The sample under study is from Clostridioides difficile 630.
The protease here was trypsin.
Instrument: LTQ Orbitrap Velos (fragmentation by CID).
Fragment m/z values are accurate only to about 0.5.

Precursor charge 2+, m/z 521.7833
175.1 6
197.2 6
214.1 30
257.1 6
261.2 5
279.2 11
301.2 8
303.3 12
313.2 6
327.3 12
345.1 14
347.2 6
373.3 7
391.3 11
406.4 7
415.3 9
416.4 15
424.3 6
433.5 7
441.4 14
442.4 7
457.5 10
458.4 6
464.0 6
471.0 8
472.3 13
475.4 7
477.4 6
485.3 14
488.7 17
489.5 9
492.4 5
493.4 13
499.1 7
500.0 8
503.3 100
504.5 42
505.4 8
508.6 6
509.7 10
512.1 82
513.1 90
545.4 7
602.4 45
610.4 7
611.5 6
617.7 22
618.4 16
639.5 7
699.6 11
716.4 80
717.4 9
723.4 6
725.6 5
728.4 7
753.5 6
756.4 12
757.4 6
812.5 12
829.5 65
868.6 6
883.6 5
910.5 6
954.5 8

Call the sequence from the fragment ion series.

Precursor m/z 521.7833 at 2+ works out to 1041.552 Da neutral mass.

y series, C-terminal end first, starting from the mass of water plus a proton (19.018):
y1 175.1: +156.1 = R
y2 303.3: +128.2 = K/Q
y3 416.4: +113.1 = L/I
y4 545.4: +129.0 = E
y5 602.4: +57.0 = G
y6 716.4: +114.0 = N
y7 829.5: +113.1 = L/I
MH+ - last y ion: 213.1 = a gap (could be G + R, or N + V, in either order)

Beginning at a proton (1.007), read the b ions from the N-terminus:
b2 214.1: +213.1 = a gap (could be G + R, or N + V, in either order)
b3 327.3: +113.2 = L/I
b4 441.4: +114.1 = N
b? 868.6: +427.2 = an unassigned stretch
Remainder from the last b ion to MH+ minus water: 155.9 = R

Combined: <gap 213.1>LNGEL(K/Q)R. These steps give only the mass of each gap. I and L are not distinguished.

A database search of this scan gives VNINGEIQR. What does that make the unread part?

213.1 = VN (calculated 213.111)
Whole peptide: calculated 1041.557 Da, measured 1041.552.

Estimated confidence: very strong, 99%
Labelled peaks:
precursor-H2O++ 513.1
y6+ 716.4
y7+ 829.5
y5+ 602.4
b2+ 214.1
y3+ 416.4
b4+ 441.4
y8++ 472.3
b3+ 327.3
y7-NH3+ 812.5
y2+ 303.3
y6+ M+1 717.4
y7++ 415.3
b6-NH3+ 610.4
y4+ 545.4
b4-NH3+ 424.3
y1+ 175.1
b7-NH3+ 723.4
b2-NH3+ 197.2
b8+ 868.6